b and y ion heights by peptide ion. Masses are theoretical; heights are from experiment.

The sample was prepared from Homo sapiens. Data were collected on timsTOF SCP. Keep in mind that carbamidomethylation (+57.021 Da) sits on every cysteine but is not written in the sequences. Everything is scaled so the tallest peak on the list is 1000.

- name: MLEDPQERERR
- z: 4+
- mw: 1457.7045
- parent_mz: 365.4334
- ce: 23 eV
|Peak|m/z (Th)|Intensity|assignment|
|:-:|:-:|:-:|:-:|
|1|331.220|104|y2|
|2|373.207|245|y5++|
|3|437.236|219|y6++|
|4|485.762|1000|y7++|
|5|543.276|502|y8++|
|6|607.797|212|y9++|

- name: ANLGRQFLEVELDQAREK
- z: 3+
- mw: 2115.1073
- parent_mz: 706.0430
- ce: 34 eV
|Peak|m/z (Th)|Intensity|assignment|
|:-:|:-:|:-:|:-:|
|1|276.155|1000|y2|
|2|373.693|774|y6++|
|3|503.294|423|y4|
|4|512.294|507|b5|
|5|515.277|916|b9++|
|6|544.291|958|y9++|
|7|631.352|578|y5|
|8|746.379|690|y6|
|9|787.421|774|b7|
|10|859.463|648|y7|
|11|900.505|352|b8|
|12|909.479|873|y15++|
|13|988.506|366|y8|
|14|1029.548|507|b9|

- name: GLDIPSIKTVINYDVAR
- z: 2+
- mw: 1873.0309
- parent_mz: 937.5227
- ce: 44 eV
|Peak|m/z (Th)|Intensity|assignment|
|:-:|:-:|:-:|:-:|
|1|286.140|819|b3|
|2|345.224|1000|y3|
|3|399.224|625|b4|
|4|696.393|611|b7|
|5|737.358|583|y6|
|6|850.442|319|y7|
|7|1050.558|167|y9|
|8|1378.769|722|y12|
|9|1529.821|472|b14|

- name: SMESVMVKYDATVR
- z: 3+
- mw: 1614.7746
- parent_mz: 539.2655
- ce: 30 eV
|Peak|m/z (Th)|Intensity|assignment|
|:-:|:-:|:-:|:-:|
|1|219.080|461|b2|
|2|348.122|418|b3|
|3|375.235|362|y3|
|4|426.732|489|y7++|
|5|435.154|284|b4|
|6|446.272|340|y4|
|7|476.267|248|y8++|
|8|528.249|305|b9++|
|9|541.787|1000|y9++|
|10|561.299|404|y5|
|11|591.321|369|y10++|
|12|634.837|496|y11++|
|13|699.358|567|y12++|
|14|724.362|539|y6|
|15|852.457|468|y7|
|16|951.526|326|y8|
|17|1082.566|383|y9|
|18|1268.667|284|y11|

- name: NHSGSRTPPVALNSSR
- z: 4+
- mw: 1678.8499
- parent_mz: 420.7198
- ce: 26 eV
|Peak|m/z (Th)|Intensity|assignment|
|:-:|:-:|:-:|:-:|
|1|252.109|679|b2|
|2|262.151|307|y2|
|3|320.152|391|b6++|
|4|339.141|93|b3|
|5|349.183|1000|y3|
|6|370.675|554|b7++|
|7|396.163|237|b4|
|8|419.202|437|b8++|
|9|463.226|502|y4|
|10|467.728|414|b9++|
|11|517.262|233|b10++|
|12|552.781|321|b11++|
|13|576.310|423|y5|
|14|639.296|233|b6|
|15|647.347|270|y6|

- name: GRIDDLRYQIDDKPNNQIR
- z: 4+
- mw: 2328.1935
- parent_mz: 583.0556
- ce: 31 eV
|Peak|m/z (Th)|Intensity|assignment|
|:-:|:-:|:-:|:-:|
|1|214.130|97|b2|
|2|288.203|322|y2|
|3|327.214|281|b3|
|4|371.204|428|y6++|
|5|413.730|337|b7++|
|6|416.262|663|y3|
|7|435.251|505|y7++|
|8|442.241|337|b4|
|9|492.765|464|y8++|
|10|495.262|332|b8++|
|11|530.305|536|y4|
|12|550.278|46|y9++|
|13|557.268|959|b5|
|14|559.291|464|b9++|
|15|606.820|102|y10++|
|16|615.833|393|b10++|
|17|644.347|832|y5|
|18|670.352|449|b6|
|19|670.849|153|y11++|
|20|673.347|373|b11++|
|21|730.860|643|b12++|
|22|741.400|1000|y6|
|23|794.908|173|b13++|
|24|826.453|148|b7|
|25|869.495|224|y7|
|26|900.455|424|b15++|
|27|957.477|311|b16++|
|28|984.522|265|y8|
|29|989.516|209|b8|
|30|1340.692|46|y11|

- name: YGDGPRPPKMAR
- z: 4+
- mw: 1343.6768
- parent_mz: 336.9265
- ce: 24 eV
|Peak|m/z (Th)|Intensity|assignment|
|:-:|:-:|:-:|:-:|
|1|246.156|401|y2|
|2|350.202|802|y6++|
|3|377.197|667|y3|
|4|428.253|463|y7++|
|5|476.779|481|y8++|
|6|505.290|636|y9++|
|7|505.292|734|y4|
|8|562.803|346|y10++|
|9|602.344|624|y5|
|10|646.294|661|b6|
|11|699.397|1000|y6|

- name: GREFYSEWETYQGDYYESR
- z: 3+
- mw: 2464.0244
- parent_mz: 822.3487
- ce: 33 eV
|Peak|m/z (Th)|Intensity|assignment|
|:-:|:-:|:-:|:-:|
|1|262.151|621|y2|
|2|391.194|644|y3|
|3|490.241|1000|b4|
|4|509.217|874|y8++|
|5|554.257|299|y4|
|6|641.273|540|y10++|
|7|705.794|115|y11++|
|8|717.320|425|y5|
|9|740.336|414|b6|
|10|832.347|345|y6|
|11|869.379|644|b7|
|12|889.369|414|y7|
|13|1017.427|414|y8|

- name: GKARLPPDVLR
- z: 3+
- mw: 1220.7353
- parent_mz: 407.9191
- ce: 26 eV
|Peak|m/z (Th)|Intensity|assignment|
|:-:|:-:|:-:|:-:|
|1|387.271|504|y3|
|2|413.262|1000|b4|
|3|502.298|630|y4|
|4|518.817|798|y9++|
|5|526.346|462|b5|
|6|582.864|639|y10++|
|7|599.351|328|y5|
|8|696.404|395|y6|

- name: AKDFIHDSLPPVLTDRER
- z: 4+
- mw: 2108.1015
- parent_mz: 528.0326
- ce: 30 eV
|Peak|m/z (Th)|Intensity|assignment|
|:-:|:-:|:-:|:-:|
|1|304.162|242|y2|
|2|315.166|600|b3|
|3|395.214|558|y6++|
|4|414.206|400|b7++|
|5|444.749|767|y7++|
|6|460.263|358|y3|
|7|493.275|1000|y8++|
|8|514.264|442|b9++|
|9|541.801|767|y9++|
|10|575.319|558|b5|
|11|598.343|508|y10++|
|12|641.859|642|y11++|
|13|699.373|625|y12++|
|14|767.902|442|y13++|
|15|767.917|458|b14++|
|16|789.421|450|y6|
|17|955.492|392|y16++|

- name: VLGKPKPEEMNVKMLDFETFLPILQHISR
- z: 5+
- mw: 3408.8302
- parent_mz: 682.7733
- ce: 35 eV
|Peak|m/z (Th)|Intensity|assignment|
|:-:|:-:|:-:|:-:|
|1|213.160|511|b2|
|2|262.151|695|y2|
|3|320.680|631|y5++|
|4|375.235|518|y3|
|5|377.222|369|y6++|
|6|433.764|1000|y7++|
|7|482.290|915|y8++|
|8|495.329|546|b5|
|9|512.294|383|y4|
|10|538.832|347|y9++|
|11|612.326|326|b11++|
|12|640.353|624|y5|
|13|662.890|461|y11++|
|14|753.437|518|y6|
|15|791.428|837|b14++|
|16|800.946|397|y13++|
|17|866.521|220|y7|
|18|963.573|433|y8|
|19|1094.063|241|b19++|